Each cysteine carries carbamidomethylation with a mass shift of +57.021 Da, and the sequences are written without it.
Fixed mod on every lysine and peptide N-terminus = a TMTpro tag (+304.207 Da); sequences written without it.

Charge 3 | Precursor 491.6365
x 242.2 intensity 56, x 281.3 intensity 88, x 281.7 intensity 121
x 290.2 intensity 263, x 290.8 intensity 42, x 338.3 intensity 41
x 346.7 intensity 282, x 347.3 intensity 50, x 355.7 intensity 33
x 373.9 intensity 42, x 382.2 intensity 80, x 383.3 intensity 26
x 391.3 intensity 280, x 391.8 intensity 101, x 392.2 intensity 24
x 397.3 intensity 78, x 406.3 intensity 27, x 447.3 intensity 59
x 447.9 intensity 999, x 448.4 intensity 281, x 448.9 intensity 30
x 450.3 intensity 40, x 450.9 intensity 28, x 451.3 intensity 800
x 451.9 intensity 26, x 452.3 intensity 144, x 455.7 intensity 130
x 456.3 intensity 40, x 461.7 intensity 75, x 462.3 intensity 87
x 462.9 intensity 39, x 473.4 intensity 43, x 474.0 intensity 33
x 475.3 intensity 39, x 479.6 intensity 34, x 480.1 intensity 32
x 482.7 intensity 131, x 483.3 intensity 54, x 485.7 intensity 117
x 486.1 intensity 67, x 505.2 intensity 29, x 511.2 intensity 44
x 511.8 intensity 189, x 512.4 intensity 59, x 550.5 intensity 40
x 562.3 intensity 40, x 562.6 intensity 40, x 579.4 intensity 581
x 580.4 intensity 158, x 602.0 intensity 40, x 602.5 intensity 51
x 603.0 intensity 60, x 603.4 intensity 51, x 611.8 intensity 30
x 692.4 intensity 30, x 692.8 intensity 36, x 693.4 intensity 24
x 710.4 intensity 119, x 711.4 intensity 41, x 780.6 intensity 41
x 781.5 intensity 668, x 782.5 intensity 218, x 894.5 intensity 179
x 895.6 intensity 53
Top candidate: EYLALQK - moderate, 65%
Observed mass: 1471.888 Da
Peak assignments: y1 = 451.3 | y2 = 579.4 | y2²⁺ = 290.2 | y3²⁺ = 346.7 | b3 = 710.4 | b4 = 781.5 | b4²⁺ = 391.3 | b5 = 894.5 | b5²⁺ = 447.9 | a1 = 406.3 | y4²⁺ or b4-H2O²⁺ = 382.2 | precursor-H2O³⁺ = 485.7 | y2 M+1 = 580.4 | b3 M+1 = 711.4 | b4 M+1 = 782.5 | b5 M+1 = 895.6

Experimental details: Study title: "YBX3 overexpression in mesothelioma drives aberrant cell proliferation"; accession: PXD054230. Taxonomy: Homo sapiens. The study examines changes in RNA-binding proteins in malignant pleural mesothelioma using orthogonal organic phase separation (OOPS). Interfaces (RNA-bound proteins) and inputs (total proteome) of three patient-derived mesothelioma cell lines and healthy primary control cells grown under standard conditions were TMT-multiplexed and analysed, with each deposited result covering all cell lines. Proteolytic enzyme: trypsin. Fragmentation was carried out by CID, with Orbitrap Fusion Lumos as the instrument. Low-resolution MS/MS; allow 0.5 m/z on fragment masses.